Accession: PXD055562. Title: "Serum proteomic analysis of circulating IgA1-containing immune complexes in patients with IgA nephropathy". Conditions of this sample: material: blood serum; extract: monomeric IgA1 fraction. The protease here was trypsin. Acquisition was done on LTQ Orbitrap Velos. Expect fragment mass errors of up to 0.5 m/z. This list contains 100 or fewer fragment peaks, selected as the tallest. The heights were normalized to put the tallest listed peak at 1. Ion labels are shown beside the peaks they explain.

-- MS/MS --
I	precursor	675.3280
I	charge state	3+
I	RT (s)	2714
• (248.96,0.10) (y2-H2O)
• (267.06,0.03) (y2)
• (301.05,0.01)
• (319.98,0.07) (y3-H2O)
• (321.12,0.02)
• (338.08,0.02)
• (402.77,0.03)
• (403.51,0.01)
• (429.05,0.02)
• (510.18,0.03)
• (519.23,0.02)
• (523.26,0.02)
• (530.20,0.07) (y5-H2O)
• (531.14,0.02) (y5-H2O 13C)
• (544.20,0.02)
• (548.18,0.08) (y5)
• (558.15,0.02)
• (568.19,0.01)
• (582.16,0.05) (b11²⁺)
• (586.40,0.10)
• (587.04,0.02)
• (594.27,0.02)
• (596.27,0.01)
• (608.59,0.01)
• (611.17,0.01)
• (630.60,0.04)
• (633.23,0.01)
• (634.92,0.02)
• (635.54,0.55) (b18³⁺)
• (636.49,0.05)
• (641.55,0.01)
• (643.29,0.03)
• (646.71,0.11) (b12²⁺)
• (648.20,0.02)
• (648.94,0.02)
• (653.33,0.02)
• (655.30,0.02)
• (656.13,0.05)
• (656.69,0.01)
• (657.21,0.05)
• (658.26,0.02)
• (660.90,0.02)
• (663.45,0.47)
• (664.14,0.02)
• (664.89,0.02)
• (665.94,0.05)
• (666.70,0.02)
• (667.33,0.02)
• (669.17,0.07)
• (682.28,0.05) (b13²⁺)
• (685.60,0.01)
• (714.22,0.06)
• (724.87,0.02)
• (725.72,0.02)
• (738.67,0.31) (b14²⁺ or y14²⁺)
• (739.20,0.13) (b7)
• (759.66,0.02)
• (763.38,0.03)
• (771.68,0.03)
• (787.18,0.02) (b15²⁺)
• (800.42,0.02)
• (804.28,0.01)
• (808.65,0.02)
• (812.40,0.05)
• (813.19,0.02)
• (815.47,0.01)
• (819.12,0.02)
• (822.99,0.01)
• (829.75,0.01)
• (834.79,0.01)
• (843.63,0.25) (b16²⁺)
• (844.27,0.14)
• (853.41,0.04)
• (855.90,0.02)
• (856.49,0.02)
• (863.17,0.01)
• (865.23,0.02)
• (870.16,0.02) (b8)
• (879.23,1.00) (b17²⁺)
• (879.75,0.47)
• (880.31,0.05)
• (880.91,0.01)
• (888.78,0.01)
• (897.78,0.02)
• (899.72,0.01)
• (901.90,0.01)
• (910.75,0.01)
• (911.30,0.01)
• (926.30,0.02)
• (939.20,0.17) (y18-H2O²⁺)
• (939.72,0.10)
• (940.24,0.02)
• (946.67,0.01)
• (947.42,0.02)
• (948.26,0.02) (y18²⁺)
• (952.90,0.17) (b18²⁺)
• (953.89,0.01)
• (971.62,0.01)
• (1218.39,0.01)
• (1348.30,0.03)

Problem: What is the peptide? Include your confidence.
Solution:
  KGDTFSCMVGHEALPLAFT: almost certain, 99%

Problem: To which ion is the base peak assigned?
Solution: The peak at m/z 879.23 is the ion b17²⁺, which here means the first 17 residues (KGDTFSCMVGHEALPLA), charge 2+.